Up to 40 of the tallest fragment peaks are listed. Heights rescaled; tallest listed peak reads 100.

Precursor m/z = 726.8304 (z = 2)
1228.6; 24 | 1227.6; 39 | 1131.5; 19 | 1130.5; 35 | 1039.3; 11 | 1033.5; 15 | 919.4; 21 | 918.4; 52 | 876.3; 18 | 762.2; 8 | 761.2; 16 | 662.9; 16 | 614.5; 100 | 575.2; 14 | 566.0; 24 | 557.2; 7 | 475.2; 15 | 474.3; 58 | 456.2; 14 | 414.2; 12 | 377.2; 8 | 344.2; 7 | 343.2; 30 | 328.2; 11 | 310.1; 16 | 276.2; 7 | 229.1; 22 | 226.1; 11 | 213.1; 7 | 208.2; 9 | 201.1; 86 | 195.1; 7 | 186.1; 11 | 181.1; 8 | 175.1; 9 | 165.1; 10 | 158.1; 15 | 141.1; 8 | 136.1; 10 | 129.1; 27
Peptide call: QPS(ph)LARNHT(ph)LR
Posterior probability: 99%
Calculated monoisotopic mass: 1451.6436 Da | Intensity explained: 36% | Bonds covered: 5 of 10
Assigned peaks: 158.1 = y1-NH3, 175.1 = y1, 208.2 = b2-H2O, 226.1 = b2, 474.3 = y7++, 614.5 = y9++, 662.9 = y10++, 876.3 = y6, 1227.6 = y9, 1228.6 = y9 isotope

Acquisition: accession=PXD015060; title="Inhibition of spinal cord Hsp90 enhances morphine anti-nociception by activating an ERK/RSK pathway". Species of origin: Mus musculus. Sample conditions: material: spinal cord lysate; extract: SDS-PAGE gel slice, in-gel trypsin digest. Analysis was carried out on Orbitrap Fusion Lumos. Fragment m/z values are accurate only to about 0.5.